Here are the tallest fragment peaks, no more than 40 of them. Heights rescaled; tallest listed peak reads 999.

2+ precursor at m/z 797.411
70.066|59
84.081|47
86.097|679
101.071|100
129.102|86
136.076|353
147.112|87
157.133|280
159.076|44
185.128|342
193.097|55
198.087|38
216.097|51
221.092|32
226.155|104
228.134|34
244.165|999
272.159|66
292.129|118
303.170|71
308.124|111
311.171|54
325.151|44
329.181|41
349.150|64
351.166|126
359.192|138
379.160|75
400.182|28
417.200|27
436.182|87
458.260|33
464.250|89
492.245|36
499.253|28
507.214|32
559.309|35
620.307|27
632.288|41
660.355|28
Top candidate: IASGYQVTNTTVDPK
Probability: 99%
Chemical formula: C69H112N18O25
Cleavages seen: 11 of 14
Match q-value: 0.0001
Precursor neutral mass: 1592.807 Da
What each peak is:
70.066|59 "Imm-P"
84.081|47 "Imm-K-NH3"
86.097|679 "Imm-L/I"
101.071|100 "Imm-Q"
129.102|86 "y1-H2O"
136.076|353 "Imm-Y"
147.112|87 "y1"
157.133|280 "a2"
159.076|44 "internal AS"
185.128|342 "b2"
193.097|55 "internal GY-CO"
198.087|38 "internal TN-H2O"
216.097|51 "internal TN"
221.092|32 "internal GY"
226.155|104 "y2-H2O"
228.134|34 "internal QV"
244.165|999 "y2"
272.159|66 "b3"
292.129|118 "internal YQ"
303.170|71 "?"
308.124|111 "internal SGY"
311.171|54 "b4-H2O"
325.151|44 "?"
329.181|41 "b4"
349.150|64 "internal GYQ"
351.166|126 "?"
359.192|138 "y3"
379.160|75 "internal ASGY"
400.182|28 "?"
417.200|27 "internal TTVD"
436.182|87 "internal SGYQ"
458.260|33 "y4"
464.250|89 "a5"
492.245|36 "b5"
499.253|28 "?"
507.214|32 "?"
559.309|35 "y5"
620.307|27 "b6"
632.288|41 "?"
660.355|28 "y6"

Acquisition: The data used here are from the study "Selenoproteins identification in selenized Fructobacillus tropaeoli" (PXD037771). Material from Fructobacillus tropaeoli was analysed. Sample details: strain: CRL 2034; material: cell-free extract; medium: MRSf; time: 24 h growth; extract: size-exclusion chromatography selenium peak fraction, trypsin digest. The protease used was trypsin. For these measurements the instrument was Q Exactive HF and fragmentation was done by HCD.